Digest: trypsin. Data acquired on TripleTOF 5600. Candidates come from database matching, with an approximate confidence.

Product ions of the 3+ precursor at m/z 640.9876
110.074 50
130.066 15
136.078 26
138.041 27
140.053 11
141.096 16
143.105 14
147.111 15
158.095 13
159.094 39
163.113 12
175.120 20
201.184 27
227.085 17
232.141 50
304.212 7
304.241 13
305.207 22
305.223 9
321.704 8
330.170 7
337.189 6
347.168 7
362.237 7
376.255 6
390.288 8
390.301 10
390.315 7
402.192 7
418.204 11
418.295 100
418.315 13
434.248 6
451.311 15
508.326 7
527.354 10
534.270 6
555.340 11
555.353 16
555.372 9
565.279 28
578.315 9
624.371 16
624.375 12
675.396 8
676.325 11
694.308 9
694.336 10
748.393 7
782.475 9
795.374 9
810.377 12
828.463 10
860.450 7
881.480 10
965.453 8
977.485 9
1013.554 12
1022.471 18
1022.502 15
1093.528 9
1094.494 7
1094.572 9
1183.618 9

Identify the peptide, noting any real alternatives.
(itraq8)-LHSWAGGLTEFADGR
Confidence: high

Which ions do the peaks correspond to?
  175.12 y1
  232.14 y2
  347.17 y3
  418.20 y4
  565.28 y5
  694.31 y6
  795.37 y7
  965.45 y9
  1022.50 y10
  1093.53 y11
  418.30 b1
  555.35 b2
  828.46 b4
  1013.55 b7
  158.10 y1-NH3
  624.38 b3-H2O
  881.48 b5-H2O
  390.30 a1
  527.35 a2
  159.09 imm W

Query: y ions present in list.
y1, y2, y3, y4, y5, y6, y7, y9, y10 and y11.

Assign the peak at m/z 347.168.
m/z 347.168 is assigned as y3, that is, the last 3 residues (DGR), charge 1+.

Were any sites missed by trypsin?
Missed sites: 0.